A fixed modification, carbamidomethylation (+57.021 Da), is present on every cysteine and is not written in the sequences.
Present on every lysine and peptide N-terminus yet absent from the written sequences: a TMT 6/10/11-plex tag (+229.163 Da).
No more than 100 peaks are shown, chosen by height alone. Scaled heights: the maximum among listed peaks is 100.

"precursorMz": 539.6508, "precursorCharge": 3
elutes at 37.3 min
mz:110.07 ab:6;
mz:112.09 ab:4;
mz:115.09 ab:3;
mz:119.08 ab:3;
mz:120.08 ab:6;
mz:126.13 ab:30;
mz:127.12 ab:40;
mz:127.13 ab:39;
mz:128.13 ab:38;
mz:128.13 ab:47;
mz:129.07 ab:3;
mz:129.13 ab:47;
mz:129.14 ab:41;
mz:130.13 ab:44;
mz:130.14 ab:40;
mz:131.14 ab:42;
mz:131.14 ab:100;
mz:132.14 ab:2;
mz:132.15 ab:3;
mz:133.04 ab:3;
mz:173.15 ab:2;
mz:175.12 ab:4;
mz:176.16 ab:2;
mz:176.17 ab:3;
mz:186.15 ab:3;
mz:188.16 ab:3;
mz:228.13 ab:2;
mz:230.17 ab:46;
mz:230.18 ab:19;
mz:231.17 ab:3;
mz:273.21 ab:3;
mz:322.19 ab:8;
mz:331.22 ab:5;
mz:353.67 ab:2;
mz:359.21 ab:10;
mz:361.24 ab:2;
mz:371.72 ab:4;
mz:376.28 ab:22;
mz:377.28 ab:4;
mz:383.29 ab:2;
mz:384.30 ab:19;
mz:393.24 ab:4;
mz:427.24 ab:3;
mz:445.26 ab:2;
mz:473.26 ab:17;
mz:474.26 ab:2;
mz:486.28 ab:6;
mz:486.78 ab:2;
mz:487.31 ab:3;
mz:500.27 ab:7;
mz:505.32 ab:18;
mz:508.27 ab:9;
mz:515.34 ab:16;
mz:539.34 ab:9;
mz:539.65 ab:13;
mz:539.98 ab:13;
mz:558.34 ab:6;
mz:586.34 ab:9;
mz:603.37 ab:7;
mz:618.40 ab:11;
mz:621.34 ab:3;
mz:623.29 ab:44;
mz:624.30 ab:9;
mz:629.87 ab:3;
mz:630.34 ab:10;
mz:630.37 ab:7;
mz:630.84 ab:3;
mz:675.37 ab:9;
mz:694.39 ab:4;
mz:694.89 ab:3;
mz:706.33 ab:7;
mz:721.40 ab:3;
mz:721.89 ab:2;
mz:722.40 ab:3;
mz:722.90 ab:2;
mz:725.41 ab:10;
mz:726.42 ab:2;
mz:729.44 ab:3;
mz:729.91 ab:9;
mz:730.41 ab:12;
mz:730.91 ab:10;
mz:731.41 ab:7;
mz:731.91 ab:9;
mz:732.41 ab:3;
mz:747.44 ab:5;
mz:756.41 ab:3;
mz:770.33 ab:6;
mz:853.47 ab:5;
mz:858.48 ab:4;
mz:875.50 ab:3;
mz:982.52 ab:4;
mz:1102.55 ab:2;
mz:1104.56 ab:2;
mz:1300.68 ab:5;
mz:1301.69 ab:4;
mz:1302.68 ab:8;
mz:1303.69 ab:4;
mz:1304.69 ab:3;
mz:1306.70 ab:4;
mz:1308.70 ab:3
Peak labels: y_1 376.28, y_2 505.32, y_3 618.40, y_4 747.44, y_5 875.50, y_8++ 629.87, b_1 359.21, b_2 473.26, b_3 586.34, b_4++ 371.72, b_6++ 500.27, b_8++ 621.34, y_2-H2O 487.31, y_4-H2O 729.44, y_5-NH3 858.48, b_4-NH3 725.41, b_5-NH3 853.47, b_5-NH3++ 427.24, b_6-NH3 982.52, a_1 331.22, a_2 445.26, a_3 558.34, precursor+++ 539.65, imm. R-NH3 112.09, whole tag 230.17, tag reporter 126.13, tag reporter 127.12, tag reporter 127.13, tag reporter 128.13, tag reporter 128.13, tag reporter 129.13, tag reporter 129.14, tag reporter 130.13, tag reporter 130.14, tag reporter 131.14, tag reporter 131.14, tag reporter iso1 132.14, tag reporter iso1 132.15, whole tag iso1 231.17, y_1 iso1 377.28, b_2 iso1 474.26, precursor+++ iso1 539.98, b_4-NH3 iso1 726.42
Candidate sequences: {"ENLRQEIEK": "99%"}
Modifications: only the fixed ones
Formula: C64[13C]8H123N17[15N]2O22
Cleavages seen: 8 of 8
Source protein: Desmoplakin (DSP, P15924)
Residues: 1778-1786
Protein's organism: Homo sapiens
Measured neutral mass: 1615.931 Da
Order not fixed by the main ion series: none

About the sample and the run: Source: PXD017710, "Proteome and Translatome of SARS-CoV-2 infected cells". This sample is of Homo sapiens origin. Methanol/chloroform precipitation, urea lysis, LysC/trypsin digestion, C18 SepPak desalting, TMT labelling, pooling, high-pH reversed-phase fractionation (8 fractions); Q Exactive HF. Sample details: run type: fraction series; material: cells; fraction: 3. The digestion used trypsin. Acquisition details: instrument Q Exactive HF, fragmentation HCD.